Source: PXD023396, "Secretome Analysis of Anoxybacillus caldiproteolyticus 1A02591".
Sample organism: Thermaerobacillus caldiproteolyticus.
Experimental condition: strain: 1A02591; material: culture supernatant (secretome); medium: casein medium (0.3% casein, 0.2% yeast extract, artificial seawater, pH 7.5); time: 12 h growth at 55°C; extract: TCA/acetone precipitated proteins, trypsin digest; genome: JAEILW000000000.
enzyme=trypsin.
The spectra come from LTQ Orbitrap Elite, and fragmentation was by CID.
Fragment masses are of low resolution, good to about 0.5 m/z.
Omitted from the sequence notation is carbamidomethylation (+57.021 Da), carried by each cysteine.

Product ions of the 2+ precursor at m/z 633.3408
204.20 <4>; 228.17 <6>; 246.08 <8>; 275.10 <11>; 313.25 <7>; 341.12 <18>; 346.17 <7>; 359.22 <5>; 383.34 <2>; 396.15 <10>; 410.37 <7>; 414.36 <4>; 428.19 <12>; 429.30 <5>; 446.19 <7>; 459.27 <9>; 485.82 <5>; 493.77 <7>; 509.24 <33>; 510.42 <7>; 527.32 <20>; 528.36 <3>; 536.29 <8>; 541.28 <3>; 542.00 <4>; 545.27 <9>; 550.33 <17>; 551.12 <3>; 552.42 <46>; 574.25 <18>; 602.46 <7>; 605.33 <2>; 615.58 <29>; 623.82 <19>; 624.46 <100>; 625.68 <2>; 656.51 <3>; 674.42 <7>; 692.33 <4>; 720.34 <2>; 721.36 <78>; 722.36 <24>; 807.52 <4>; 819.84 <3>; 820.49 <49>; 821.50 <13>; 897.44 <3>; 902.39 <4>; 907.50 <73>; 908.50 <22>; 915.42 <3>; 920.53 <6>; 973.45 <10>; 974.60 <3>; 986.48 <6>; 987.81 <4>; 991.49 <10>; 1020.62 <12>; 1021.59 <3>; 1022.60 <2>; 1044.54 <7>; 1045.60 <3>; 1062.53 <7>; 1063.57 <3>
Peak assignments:
m/z 204.20: y2
m/z 275.10: y3
m/z 346.17: y4
m/z 459.27: y5
m/z 574.25: y6
m/z 721.36: y7
m/z 820.49: y8
m/z 907.50: y9
m/z 1020.62: y10
m/z 246.08: b3
m/z 359.22: b4
m/z 446.19: b5
m/z 545.27: b6
m/z 692.33: b7
m/z 920.53: b9
m/z 991.49: b10
m/z 1062.53: b11
m/z 552.42: y11-H2O²⁺
m/z 228.17: b3-H2O
m/z 341.12: b4-H2O
m/z 428.19: b5-H2O
m/z 527.32: b6-H2O
m/z 674.42: b7-H2O
m/z 902.39: b9-H2O
m/z 973.45: b10-H2O
m/z 1044.54: b11-H2O
m/z 624.46: precursor-H2O²⁺
m/z 528.36: b6-H2O M+1
m/z 722.36: y7 M+1
m/z 821.50: y8 M+1
m/z 908.50: y9 M+1
m/z 974.60: b10-H2O M+1
m/z 1021.59: y10 M+1
m/z 1045.60: b11-H2O M+1
m/z 1063.57: b11 M+1
Best candidate: SGTLSVFDLAAGK [confident]
Mods: none | Molecular formula: C56H92N14O19 | Monoisotopic mass: 1264.6663 Da | Error: +0.6 ppm | Bond coverage: 9 of 12 | Species: Thermaerobacillus caldiproteolyticus | Neutral mass: 1264.667 Da | Stretches of unproven order: S1-T3, G12-K13